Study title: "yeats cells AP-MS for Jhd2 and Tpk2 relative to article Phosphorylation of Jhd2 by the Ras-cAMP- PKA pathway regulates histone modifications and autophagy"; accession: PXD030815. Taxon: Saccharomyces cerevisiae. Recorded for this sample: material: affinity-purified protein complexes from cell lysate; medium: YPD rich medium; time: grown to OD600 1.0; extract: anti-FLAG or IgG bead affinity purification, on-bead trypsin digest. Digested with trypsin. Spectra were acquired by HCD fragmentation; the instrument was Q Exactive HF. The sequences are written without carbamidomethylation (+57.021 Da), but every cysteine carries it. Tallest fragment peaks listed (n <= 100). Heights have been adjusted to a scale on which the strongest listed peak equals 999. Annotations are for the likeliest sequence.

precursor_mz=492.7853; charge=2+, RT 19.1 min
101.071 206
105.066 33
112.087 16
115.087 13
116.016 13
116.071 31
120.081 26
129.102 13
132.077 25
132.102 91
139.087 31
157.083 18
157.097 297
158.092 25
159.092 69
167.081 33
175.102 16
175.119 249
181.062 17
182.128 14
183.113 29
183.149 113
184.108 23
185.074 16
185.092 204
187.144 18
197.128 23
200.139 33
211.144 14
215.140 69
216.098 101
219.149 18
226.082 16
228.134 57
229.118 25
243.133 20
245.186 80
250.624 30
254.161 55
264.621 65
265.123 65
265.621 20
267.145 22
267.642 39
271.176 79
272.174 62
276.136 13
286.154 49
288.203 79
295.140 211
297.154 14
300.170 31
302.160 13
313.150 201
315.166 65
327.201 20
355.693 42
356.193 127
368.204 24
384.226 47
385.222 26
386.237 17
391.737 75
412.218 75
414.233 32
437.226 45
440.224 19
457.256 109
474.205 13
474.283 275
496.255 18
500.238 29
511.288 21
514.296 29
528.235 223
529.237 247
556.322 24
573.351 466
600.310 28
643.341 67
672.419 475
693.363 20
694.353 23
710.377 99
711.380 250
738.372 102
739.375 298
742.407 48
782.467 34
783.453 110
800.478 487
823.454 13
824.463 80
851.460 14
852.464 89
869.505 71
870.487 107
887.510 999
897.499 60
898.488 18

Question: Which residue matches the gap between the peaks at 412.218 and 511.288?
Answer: Delta = 99.070; match: valine (V) (residue mass 99.068).

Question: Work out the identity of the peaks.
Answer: {"y1": 175.119, "y2": 288.203, "y3": 474.283, "y4": 573.351, "y5": 672.419, "y6": 800.478, "y7": 887.510, "b2": 185.092, "b3": 313.150, "b4": 412.218, "b5": 511.288, "y1-NH3": 158.092, "y2-NH3": 271.176, "y3-NH3": 457.256, "y4-NH3": 556.322, "y6-NH3": 783.453, "y7-H2O": 869.505, "y7-NH3": 870.487, "b2-H2O": 167.081, "b3-H2O": 295.140, "a2": 157.097, "a4": 384.226, "int(QV-CO)": 200.139, "int(SQ)": 216.098, "int(QV)": 228.134, "int(WI-CO)": 272.174, "int(VW)": 286.154, "int(SQV-H2O)": 297.154, "int(WI)": 300.170, "int(SQV)": 315.166, "int(QVV)": 327.201, "int(VVW)": 385.222, "int(SQVV)": 414.233, "immonium Q": 101.071, "immonium R-NH3": 112.087, "immonium W": 159.092}

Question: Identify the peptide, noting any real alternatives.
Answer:
  PSQVVWIR (confident)

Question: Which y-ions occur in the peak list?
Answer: y1, y2, y3, y4, y5, y6 and y7.